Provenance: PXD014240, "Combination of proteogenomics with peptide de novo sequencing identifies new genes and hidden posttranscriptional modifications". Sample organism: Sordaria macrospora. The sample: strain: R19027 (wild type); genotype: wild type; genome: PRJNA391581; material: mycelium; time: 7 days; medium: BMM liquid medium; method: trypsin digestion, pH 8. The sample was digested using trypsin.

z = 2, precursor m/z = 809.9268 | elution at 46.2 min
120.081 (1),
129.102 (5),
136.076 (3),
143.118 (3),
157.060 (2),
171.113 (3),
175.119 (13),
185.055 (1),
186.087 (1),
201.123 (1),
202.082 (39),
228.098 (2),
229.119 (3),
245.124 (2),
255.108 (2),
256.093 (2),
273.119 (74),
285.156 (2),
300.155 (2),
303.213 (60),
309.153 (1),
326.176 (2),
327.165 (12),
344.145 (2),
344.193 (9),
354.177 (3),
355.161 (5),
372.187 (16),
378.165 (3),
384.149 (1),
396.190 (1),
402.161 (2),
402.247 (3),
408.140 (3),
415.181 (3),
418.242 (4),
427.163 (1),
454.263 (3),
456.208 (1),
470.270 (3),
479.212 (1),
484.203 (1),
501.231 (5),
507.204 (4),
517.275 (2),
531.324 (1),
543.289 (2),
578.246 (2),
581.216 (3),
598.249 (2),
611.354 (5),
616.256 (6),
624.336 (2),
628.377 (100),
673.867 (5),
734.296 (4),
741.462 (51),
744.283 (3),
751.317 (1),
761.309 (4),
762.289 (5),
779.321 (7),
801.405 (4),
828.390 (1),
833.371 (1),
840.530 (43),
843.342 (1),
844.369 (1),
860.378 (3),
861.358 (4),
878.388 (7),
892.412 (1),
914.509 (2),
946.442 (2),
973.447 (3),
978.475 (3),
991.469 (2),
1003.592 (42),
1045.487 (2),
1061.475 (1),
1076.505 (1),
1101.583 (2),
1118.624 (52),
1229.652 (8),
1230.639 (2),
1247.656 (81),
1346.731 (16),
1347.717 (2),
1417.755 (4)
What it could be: {"SNAVEDYVIPIDKR": 0.99}
Modifications: none; Chemical formula: C71H115N19O24; Precursor error: +1.7 ppm; Bond coverage: 12 of 13; From protein: Uncharacterized protein (SMACR_09010, A0A8S8ZXC1); Location: 24-37; Species: Sordaria macrospora
Marked peaks: y1 +R (175.119), y2 +K (303.213), y3 +D (418.242), y4 +I (531.324), y5 +P (628.377), y6 +I (741.462), y7 +V (840.530), y8 +Y (1003.592), y9 +D (1118.624), y10 +E (1247.656), y10²⁺ (624.336), y11 +V (1346.731), y11²⁺ (673.867), y12 +A (1417.755), b2 +SN (202.082), b3 +A (273.119), b4 +V (372.187), b5 +E (501.231), b6 +D (616.256), b7 +Y (779.321), b8 +V (878.388), b9 +I (991.469), y5-NH3 (611.354), y9-NH3 (1101.583), y10-H2O (1229.652), y10-NH3 (1230.639), b2-NH3 (185.055), b3-H2O (255.108), b3-NH3 (256.093), b4-H2O (354.177), b4-NH3 (355.161), b5-NH3 (484.203), b6-H2O (598.249), b7-H2O (761.309), b7-NH3 (762.289), b8-H2O (860.378), b8-NH3 (861.358), a3 (245.124), a4 (344.193), p-NH3²⁺ (801.405), internal AV-CO (143.118), internal AV (171.113), internal NA (186.087), internal VE-CO (201.123), internal VE (229.119), internal NAV (285.156), internal AVE (300.155), internal VED (344.145), internal DYV (378.165), internal EDY (408.140), internal AVED (415.181), internal PIDK (454.263), Imm-Y (136.076)